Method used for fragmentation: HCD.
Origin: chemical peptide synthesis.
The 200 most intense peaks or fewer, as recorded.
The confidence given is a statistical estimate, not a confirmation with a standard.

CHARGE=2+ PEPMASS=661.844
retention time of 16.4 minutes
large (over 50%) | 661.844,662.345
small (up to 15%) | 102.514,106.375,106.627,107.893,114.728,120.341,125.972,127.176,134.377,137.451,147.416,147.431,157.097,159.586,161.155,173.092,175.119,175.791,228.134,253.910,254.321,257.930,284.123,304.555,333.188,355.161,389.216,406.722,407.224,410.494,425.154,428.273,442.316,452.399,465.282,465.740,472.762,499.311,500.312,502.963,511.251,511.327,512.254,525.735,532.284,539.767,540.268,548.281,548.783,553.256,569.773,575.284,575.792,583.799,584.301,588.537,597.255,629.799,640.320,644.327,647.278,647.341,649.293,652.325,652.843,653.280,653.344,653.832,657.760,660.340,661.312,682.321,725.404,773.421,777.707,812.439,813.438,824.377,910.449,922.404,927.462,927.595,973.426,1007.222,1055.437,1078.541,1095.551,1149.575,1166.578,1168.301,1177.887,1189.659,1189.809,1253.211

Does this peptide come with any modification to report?
None.

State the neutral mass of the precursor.
It is 1321.673 Da, since (m/z − 1.00728) × 2 gives that value.

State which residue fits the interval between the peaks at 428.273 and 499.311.
The spacing comes out at 71.038. That corresponds to alanine (A), residue mass 71.037.

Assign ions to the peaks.
175.119	y1 +R
428.273	y3 +PR
499.311	y4 +A
725.404	y6 +PE
812.439	y7 +S
406.722	y7++
927.462	y8 +D
1095.551	y10 +PA
548.281	y10++
583.799	y11++ +A
157.097	b2 +GV
228.134	b3 +A
511.251	b6 +PAD
824.377	b9 +SPE
539.767	y10-NH3++
1149.575	y11-NH3
575.284	y11-NH3++
652.843	p-H2O++
661.844	p++
284.123	int PAD
355.161	int APAD
597.255	int PADSPE
407.224	y7++ iso1
500.312	y4 iso1
512.254	b6 iso1
540.268	y10-NH3++ iso1
548.783	y10++ iso1
584.301	y11++ iso1
653.344	p-H2O++ iso1
662.345	p++ iso1
813.438	y7 iso1

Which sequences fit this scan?
GVAPADSPEAPRR, 99%

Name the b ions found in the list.
b2, b3, b6 and b9.

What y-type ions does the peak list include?
y1, y3, y4, y6, y7, y8, y10 and y11.

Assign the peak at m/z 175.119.
mz=175.119; ion=y1; description=the last residue (R), charge 1+